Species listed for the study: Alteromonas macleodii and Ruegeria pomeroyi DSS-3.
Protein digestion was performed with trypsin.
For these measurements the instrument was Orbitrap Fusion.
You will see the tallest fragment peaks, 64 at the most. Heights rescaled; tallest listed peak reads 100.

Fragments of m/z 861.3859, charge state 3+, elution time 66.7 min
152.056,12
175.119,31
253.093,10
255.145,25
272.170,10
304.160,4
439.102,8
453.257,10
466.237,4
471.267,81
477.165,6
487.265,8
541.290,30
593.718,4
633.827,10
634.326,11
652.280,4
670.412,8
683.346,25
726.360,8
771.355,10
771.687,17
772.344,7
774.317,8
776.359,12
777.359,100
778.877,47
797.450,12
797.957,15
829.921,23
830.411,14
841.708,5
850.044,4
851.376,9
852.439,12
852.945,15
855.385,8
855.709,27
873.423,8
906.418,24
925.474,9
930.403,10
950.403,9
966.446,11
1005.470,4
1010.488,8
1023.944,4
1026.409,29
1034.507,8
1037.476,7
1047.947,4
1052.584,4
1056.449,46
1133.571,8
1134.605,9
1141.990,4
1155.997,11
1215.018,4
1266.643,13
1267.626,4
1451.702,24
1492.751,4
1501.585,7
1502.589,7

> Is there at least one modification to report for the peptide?
Yes, this peptide carries carbamidomethylation on C6 and carbamidomethylation on C9.

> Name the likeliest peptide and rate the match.
  HDQRDC[Carbamidomethyl]VDC[Carbamidomethyl]LSDRLEPDQAPR, 0.99

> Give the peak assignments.
175.119 [y(1)]; 253.093 [b(2)]; 255.145 [y(2)-NH3]; 272.170 [y(2)]; 453.257 [y(4)-H2O]; 471.267 [y(4)]; 541.290 [y(9)^2]; 593.718 [b(9)^2]; 652.280 [b(5)]; 683.346 [y(6)]; 777.359 [y(19)^3]; 778.877 [y(13)^2]; 855.385 [p-H2O^3]; 855.709 [p-NH3^3]; 925.474 [y(8)]; 950.403 [b(15)^2]; 1026.409 [b(8)]; 1047.947 [b(17)-NH3^2]; 1056.449 [b(17)^2]; 1155.997 [b(19)^2]; 1501.585 [b(12)]; 1502.589 [b(12)+i]